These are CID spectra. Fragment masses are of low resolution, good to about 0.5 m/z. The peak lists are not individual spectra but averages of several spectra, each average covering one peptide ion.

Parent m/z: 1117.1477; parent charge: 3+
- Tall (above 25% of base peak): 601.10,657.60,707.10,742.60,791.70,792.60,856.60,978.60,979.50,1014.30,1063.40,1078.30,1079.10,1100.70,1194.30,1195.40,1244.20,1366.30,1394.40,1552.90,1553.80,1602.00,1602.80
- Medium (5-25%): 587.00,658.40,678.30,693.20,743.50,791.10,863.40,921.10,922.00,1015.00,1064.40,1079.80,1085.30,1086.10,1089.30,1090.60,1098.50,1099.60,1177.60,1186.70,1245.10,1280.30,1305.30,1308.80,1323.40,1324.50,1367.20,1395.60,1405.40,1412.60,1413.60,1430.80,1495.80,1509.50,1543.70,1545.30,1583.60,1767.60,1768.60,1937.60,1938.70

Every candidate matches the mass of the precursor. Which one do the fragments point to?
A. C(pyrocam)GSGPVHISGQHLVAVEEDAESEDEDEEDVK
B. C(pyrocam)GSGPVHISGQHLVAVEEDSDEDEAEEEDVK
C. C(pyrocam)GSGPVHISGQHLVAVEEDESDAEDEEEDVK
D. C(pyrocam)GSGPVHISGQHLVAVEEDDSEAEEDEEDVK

A fits best. Matched b and y ions per candidate: 30 for A, 23 for B, 25 for C and 26 for D.

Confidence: very strong
Fragment annotation:
  657.60 b(13) 2+
  678.30 b(7)
  707.10 b(14) 2+
  742.60 b(15) 2+
  791.10 b(8)
  791.70 b(16) 2+ or b(23) 3+
  856.60 b(17) 2+
  863.40 y(7)
  921.10 b(18) 2+
  978.60 b(19) 2+
  1014.30 b(20) 2+
  1063.40 b(11)
  1064.40 b(11) isotope
  1078.30 b(21) 2+
  1089.30 y(9)-H2O
  1177.60 b(23)-H2O 2+
  1186.70 b(23) 2+
  1194.30 y(10)
  1195.40 y(10) isotope
  1244.20 b(24) 2+
  1280.30 y(23) 2+
  1308.80 b(25) 2+
  1323.40 y(11)
  1324.50 y(11) isotope
  1366.30 b(26) 2+
  1394.40 y(12)
  1405.40 y(25) 2+
  1412.60 b(14)
  1413.60 b(14) isotope
  1430.80 b(27) 2+
  1509.50 y(13)
  1543.70 b(29)-H2O 2+
  1552.90 b(29) 2+
  1602.00 b(30) 2+
  1767.60 y(15)
  1768.60 y(15) isotope
  1937.60 y(17)
  1938.70 y(17) isotope